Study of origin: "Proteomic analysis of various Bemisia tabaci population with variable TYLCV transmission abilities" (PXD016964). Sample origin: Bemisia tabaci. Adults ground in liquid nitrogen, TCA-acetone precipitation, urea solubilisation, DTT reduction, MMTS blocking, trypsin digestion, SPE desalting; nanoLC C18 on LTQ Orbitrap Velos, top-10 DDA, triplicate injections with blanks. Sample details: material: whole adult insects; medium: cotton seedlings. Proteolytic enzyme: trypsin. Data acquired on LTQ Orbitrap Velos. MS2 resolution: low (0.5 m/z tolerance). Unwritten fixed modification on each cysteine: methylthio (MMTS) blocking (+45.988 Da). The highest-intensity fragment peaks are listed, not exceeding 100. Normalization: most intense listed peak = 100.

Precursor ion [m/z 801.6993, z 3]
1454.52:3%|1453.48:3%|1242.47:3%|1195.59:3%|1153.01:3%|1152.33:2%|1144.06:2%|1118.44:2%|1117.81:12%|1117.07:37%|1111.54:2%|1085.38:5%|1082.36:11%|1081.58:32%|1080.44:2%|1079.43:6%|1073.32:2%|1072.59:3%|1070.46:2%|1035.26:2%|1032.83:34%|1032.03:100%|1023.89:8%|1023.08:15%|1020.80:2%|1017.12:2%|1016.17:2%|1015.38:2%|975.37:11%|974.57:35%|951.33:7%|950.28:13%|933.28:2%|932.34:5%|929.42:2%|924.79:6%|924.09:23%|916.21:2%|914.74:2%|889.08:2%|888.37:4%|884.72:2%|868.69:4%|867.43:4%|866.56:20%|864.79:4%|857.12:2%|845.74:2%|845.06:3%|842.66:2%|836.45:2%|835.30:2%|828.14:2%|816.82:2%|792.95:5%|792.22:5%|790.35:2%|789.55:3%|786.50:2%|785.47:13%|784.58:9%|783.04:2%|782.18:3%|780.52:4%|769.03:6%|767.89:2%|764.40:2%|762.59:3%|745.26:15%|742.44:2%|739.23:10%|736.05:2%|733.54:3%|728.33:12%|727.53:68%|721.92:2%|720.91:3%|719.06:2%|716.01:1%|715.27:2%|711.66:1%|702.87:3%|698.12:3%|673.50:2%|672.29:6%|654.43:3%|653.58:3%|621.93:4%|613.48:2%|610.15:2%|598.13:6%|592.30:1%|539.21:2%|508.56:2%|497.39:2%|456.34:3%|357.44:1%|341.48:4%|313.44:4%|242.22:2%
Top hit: VAAVDTDYDPNPHYSFSYDVK
ID confidence: 99%
Not ruled out: n/a
Modifications: none
Calculated monoisotopic mass: 2402.0703 Da
Error: +2.4 ppm
Measured neutral mass: 2402.076 Da
Fragment annotation: y10 1242.47, y10++ 621.93, y12++ 727.53, y13++ 784.58, y14++ 866.56, y15++ 924.09, y16++ 974.57, y17++ 1032.03, y18++ 1081.58, y19++ 1117.07, y19+++ 745.26, b3 242.22, b5 456.34, b7 672.29, b9 950.28, b19++ 1079.43, y17-H2O++ 1023.08, y19-H2O+++ 739.23, b9 isotope 951.33